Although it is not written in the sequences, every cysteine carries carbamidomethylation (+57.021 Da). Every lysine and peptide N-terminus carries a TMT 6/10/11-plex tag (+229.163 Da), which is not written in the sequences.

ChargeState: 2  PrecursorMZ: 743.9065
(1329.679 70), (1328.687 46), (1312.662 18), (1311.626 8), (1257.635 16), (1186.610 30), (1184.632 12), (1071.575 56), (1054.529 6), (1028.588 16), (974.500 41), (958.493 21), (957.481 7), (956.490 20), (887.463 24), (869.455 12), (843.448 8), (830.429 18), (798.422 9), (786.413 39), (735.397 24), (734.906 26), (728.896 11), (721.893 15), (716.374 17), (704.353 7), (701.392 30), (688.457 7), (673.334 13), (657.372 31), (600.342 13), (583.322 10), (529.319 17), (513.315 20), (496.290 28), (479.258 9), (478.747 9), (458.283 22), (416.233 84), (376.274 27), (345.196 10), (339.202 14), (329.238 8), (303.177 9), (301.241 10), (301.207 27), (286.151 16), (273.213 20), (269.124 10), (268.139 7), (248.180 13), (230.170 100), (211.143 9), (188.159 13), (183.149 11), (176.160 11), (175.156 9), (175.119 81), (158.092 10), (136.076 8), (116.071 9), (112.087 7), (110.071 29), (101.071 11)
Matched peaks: {"cleaved tag": 230.170, "b2": 416.233, "y1": 175.119, "y9": 1071.575, "b7": 974.500, "b5": 786.413, "b4": 657.372, "y10": 1186.610, "y6": 701.392, "y4-17": 496.290, "b1": 301.207, "parent-18^2": 734.906, "parent-17^2": 735.397, "b6": 887.463, "y8": 958.493, "y4": 513.315, "a1": 273.213, "b7-18": 956.490, "y7": 830.429, "b3": 529.319, "y2-17": 286.151, "int(PLQ)": 339.202, "y5": 600.342, "b6-18": 869.455, "b9": 1184.632, "int(PL-28)": 183.149, "imm Q": 101.071, "y1-17": 158.092, "y5-17": 583.322, "y2": 303.177, "int(PL)": 211.143, "b7-17": 957.481, "imm R-17": 112.087, "b8-17": 1054.529}
Top candidate: ADLQETSPLQR
P(correct): 99%
Modifications: only the fixed ones
Molecular formula: C60[13C]4H108N17[15N]O22
Calculated monoisotopic mass: 1485.7990 Da
Precursor error: -0.4 ppm
Bonds covered: 9 of 10

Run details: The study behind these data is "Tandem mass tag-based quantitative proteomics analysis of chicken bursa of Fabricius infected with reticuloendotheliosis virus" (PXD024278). The sample material stems from Gallus gallus. Experimental condition: strain: specific-pathogen-free chicken; material: bursa of Fabricius; fraction: 5. Digestion enzyme: trypsin. Instrument: Q Exactive Plus (fragmentation by HCD).